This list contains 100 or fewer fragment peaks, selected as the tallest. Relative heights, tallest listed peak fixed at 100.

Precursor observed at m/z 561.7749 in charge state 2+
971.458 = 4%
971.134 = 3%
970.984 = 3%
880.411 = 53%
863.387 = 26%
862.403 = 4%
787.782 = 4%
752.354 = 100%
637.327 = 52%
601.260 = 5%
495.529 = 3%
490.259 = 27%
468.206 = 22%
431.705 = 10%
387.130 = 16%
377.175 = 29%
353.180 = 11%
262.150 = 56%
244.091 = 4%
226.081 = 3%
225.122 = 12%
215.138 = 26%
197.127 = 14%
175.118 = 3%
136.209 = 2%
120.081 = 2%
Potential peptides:
* ELQDFIDSR | confident, 99%
Modifications: none
Calculated mass: 1121.5353 Da
Mass error: -0.0 ppm
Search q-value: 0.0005
Neutral mass: 1121.535 Da
What each peak is: imm F 120.081, y1 175.118, a2 215.138, b2-H2O 225.122, internal-QD 244.091, y2 262.150, b3-H2O 353.180, y3 377.175, y7-H2O^2+ 431.705, b4-H2O 468.206, y4 490.259, y5 637.327, y6 752.354, y7-H2O 862.403, y7-NH3 863.387, y7 880.411

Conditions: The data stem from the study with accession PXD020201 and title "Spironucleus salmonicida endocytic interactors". In terms of species, the sample is from Spironucleus salmonicida. Sample details: extract: native anti-HA co-immunoprecipitation eluate. Peptides were produced with trypsin as the protease. Spectra were acquired on Orbitrap Fusion Lumos.